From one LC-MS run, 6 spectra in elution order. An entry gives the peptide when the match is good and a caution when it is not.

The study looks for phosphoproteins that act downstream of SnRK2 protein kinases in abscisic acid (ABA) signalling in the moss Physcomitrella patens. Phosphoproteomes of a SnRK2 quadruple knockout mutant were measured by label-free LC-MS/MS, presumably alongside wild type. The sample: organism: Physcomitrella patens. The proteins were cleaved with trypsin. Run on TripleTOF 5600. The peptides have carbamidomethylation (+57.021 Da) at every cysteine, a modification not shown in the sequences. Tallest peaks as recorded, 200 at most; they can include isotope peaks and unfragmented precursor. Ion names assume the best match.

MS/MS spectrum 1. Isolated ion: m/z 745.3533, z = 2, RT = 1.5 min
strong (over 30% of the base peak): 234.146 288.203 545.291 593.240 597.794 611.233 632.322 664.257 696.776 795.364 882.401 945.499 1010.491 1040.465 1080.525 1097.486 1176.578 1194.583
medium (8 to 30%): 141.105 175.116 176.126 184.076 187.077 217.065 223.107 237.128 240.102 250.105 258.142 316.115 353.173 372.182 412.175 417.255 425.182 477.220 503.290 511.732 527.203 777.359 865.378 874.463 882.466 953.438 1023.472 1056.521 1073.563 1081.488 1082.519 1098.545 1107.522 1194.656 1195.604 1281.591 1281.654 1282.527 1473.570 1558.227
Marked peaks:
| m/z | ion |
|---|---|
| 503.290 | y4+ |
| 632.322 | y5+ +E |
| 874.463 | y7+ +EL |
| 945.499 | y8+ +A |
| 1073.563 | y9+ +Q |
| 187.077 | b2+ +DA |
| 316.115 | b3+ +E |
| 258.142 | y2-H2O+ |
| 1056.521 | y9-NH3+ |
Leading candidate: DAETQAELEVQEK [very strong]
Mods: none
Elemental formula: C61H100N16O27
Monoisotopic mass: 1488.6944 Da
Error: -1.6 ppm

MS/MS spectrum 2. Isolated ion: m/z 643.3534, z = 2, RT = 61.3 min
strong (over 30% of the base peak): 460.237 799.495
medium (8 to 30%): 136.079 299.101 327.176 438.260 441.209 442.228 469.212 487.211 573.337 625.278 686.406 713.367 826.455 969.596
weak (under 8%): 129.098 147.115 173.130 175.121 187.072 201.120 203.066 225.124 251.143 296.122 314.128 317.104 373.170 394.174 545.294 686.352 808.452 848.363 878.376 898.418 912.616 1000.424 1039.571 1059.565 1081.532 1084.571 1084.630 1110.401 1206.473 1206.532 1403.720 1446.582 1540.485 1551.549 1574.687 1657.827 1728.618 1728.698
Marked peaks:
| m/z | ion |
|---|---|
| 147.115 | y1+ +K |
| 460.237 | y4+ +PTD |
| 686.406 | y6+ +LL |
| 799.495 | y7+ +L |
| 969.596 | y9+ +GL |
| 1084.630 | y10+ +D |
| 317.104 | b4+ |
| 487.211 | b6+ +GL |
| 713.367 | b8+ +LL |
| 826.455 | b9+ +L |
| 442.228 | y4-H2O+ |
| 299.101 | b4-H2O+ |
| 469.212 | b6-H2O+ |
| 808.452 | b9-H2O+ |
| 203.066 | internal SD |
| 373.170 | internal SDGL |
Leading candidate: GGSDGLLLLPTDK [very strong]
Mods: none
Elemental formula: C56H96N14O20
Monoisotopic mass: 1284.6925 Da
Error: -0.2 ppm

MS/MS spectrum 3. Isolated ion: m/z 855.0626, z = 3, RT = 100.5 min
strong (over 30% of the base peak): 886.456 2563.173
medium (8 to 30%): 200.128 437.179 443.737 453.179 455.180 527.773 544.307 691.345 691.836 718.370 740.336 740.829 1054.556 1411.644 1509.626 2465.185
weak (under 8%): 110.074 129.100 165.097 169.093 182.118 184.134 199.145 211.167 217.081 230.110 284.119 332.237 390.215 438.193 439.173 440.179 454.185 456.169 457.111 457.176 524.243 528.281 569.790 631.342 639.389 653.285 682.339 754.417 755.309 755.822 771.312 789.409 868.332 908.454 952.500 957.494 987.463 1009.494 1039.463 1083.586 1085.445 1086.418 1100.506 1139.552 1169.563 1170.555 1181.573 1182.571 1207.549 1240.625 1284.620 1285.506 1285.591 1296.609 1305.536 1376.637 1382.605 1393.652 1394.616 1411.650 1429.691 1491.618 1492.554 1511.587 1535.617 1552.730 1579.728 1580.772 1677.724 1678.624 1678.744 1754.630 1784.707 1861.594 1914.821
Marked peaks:
| m/z | ion |
|---|---|
| 544.307 | y5+ |
| 631.342 | y6+ +S |
| 718.370 | y7+ +S |
| 789.409 | y8+ +A |
| 886.456 | y9+ +P |
| 443.737 | y9++ |
| 957.494 | y10+ +A |
| 1054.556 | y11+ +P |
| 527.773 | y11++ |
| 1169.563 | y12+ +D |
| 1240.625 | y13+ +A |
| 639.389 | b6+ |
| 754.417 | b7+ +D |
| 1394.616 | b13+ |
| 1509.626 | b14+ +D |
| 755.309 | b14++ |
| 1677.724 | b16+ +PA |
| 952.500 | b9-H3PO4+ |
| 1009.494 | b10-H3PO4+ |
| 1305.536 | b12-H2O+ |
| 653.285 | b12-H2O++ |
| 1296.609 | b13-H3PO4+ |
| 1411.644 | b14-H3PO4+ |
| 1491.618 | b14-H2O+ |
| 1579.728 | b16-H3PO4+ |
| 1914.821 | b19-H2O+ |
| 129.100 | a2+ |
| 2563.173 | parent+ |
Leading candidate: VGNLRVDS[Phospho]EGESADPAPASSPDGKK [strong]; else VGNLRVDSEGES[Phospho]ADPAPASSPDGKK [very weak]
Same sequence; the site is what is uncertain.
Mods: phosphorylation on S8
Elemental formula: C102H168N31O44P
Monoisotopic mass: 2562.1599 Da
Error: +2.4 ppm

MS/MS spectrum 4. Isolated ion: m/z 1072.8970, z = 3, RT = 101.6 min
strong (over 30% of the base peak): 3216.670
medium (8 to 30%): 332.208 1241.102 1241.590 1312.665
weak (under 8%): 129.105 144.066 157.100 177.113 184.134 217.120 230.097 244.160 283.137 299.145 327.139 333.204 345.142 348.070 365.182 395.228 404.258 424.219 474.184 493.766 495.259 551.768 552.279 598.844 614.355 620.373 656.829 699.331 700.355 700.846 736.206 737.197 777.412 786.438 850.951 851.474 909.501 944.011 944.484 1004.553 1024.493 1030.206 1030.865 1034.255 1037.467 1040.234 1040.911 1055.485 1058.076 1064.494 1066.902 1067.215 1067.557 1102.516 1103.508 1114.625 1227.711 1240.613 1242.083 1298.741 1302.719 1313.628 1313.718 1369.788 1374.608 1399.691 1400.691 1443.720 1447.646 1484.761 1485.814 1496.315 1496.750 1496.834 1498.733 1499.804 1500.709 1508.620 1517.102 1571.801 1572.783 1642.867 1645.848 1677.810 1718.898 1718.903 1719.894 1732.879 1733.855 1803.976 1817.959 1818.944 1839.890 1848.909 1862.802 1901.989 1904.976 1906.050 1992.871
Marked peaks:
| m/z | ion |
|---|---|
| 244.160 | y2+ +PK |
| 1102.516 | y10+ |
| 551.768 | y10++ |
| 1312.665 | y12+ +PL |
| 656.829 | y12++ |
| 1399.691 | y13+ +S |
| 700.355 | y13++ |
| 1498.733 | y14+ +V |
| 1645.848 | y15+ +F |
| 1732.879 | y16+ +S |
| 620.373 | b6+ |
| 1114.625 | b11+ |
| 1227.711 | b12+ +I |
| 614.355 | b12++ |
| 1298.741 | b13+ +A |
| 1369.788 | b14+ +A |
| 786.438 | b16++ +DS |
| 1718.903 | b17+ +F |
| 1817.959 | b18+ +V |
| 909.501 | b18++ |
| 1904.976 | b19+ +S |
| 1058.076 | b21++ +PL |
| 1004.553 | y10-H3PO4+ |
| 777.412 | b16-H2O++ |
| 850.951 | b17-H2O++ |
| 944.011 | b19-H2O++ |
| 944.484 | b19-NH3++ |
| 1040.234 | parent-H3PO4+++ |
| 1066.902 | parent-H2O+++ |
| 1067.215 | parent-NH3+++ |
| 3216.670 | parent+ |
| 345.142 | internal AADS |
| 395.228 | internal PPVT |
| 424.219 | internal PPTQ |
| 1067.557 | parent-NH3+++ isotope |
| 1400.691 | y13+ isotope |
| 1719.894 | b17+ isotope |
Leading candidate: KPPPVTPPTQAIAADSFVSPLPGIHSISS[Phospho]PK [weak]; else KPPPVTPPTQAIAADSFVSPLPGIHS[Phospho]ISSPK [very weak]; else KPPPVTPPTQAIAADSFVSPLPGIHSIS[Phospho]SPK [very weak]
Same sequence; the site is what is uncertain.

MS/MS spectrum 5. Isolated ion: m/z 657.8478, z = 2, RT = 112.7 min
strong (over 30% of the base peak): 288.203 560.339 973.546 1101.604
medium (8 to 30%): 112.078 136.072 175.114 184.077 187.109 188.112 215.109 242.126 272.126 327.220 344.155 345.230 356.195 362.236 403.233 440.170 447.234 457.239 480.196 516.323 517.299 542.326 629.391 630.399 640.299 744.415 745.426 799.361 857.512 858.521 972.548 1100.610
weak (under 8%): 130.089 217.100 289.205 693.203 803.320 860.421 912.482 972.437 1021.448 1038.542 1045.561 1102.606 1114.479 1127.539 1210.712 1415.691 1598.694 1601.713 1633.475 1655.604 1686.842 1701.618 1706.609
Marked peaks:
| m/z | ion |
|---|---|
| 288.203 | y2+ +IR |
| 403.233 | y3+ +D |
| 516.323 | y4+ +L |
| 629.391 | y5+ +L |
| 744.415 | y6+ +D |
| 857.512 | y7+ +L |
| 972.548 | y8+ +D |
| 1100.610 | y10+ +GA |
| 272.126 | b3+ +DVG |
| 912.482 | b9+ |
| 440.170 | b5-H2O+ |
| 187.109 | a2+ |
| 188.112 | a2+ isotope |
| 289.205 | y2+ isotope |
Leading candidate: DVGADLDLLDIR [very strong]
Mods: none
Elemental formula: C56H95N15O21
Monoisotopic mass: 1313.6827 Da
Error: -1.3 ppm

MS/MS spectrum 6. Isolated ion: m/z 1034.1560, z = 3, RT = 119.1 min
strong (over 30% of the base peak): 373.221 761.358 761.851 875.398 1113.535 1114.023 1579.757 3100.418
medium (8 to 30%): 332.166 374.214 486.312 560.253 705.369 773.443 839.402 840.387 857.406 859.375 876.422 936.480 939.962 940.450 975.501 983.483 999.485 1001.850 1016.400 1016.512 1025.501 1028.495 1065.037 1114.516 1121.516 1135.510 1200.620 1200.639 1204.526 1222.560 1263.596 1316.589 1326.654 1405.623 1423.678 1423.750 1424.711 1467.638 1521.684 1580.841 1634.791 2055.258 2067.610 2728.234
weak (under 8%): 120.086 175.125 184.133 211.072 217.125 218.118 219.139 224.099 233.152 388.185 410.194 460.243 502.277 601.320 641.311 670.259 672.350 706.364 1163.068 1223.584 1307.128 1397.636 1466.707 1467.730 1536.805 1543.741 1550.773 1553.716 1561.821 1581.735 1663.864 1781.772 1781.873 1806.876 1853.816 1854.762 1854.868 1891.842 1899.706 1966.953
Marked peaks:
| m/z | ion |
|---|---|
| 373.221 | y3+ +PTR |
| 486.312 | y4+ +I |
| 773.443 | y7+ +SSL |
| 975.501 | y9+ +SD |
| 1200.620 | y12+ +PGA |
| 1521.684 | y15+ +PGS[Phospho] |
| 761.358 | y15++ |
| 1634.791 | y16+ +L |
| 1781.873 | y17+ +F |
| 939.962 | y18++ +P |
| 983.483 | y19++ +S |
| 1113.535 | y21++ +PY |
| 1163.068 | y22++ +V |
| 388.185 | b4+ |
| 875.398 | b9+ |
| 1135.510 | b11+ +PY |
| 1222.560 | b12+ +S |
| 1466.707 | b14+ +PF |
| 1579.757 | b15+ +L |
| 2728.234 | b27+ |
| 1326.654 | y14-H3PO4+ |
| 1423.750 | y15-H3PO4+ |
| 1536.805 | y16-H3PO4+ |
| 857.406 | b9-H2O+ |
| 1204.526 | b12-H2O+ |
| 1028.495 | parent-NH3+++ |
| 705.369 | internal PYSPFL |
Leading candidate: TTNAATTDVPYSPFLPGS[Phospho]PGASDSSLIPTR [strong]
Mods: phosphorylation on S18
Elemental formula: C132H207N34O50P
Monoisotopic mass: 3099.4438 Da
Error: +0.8 ppm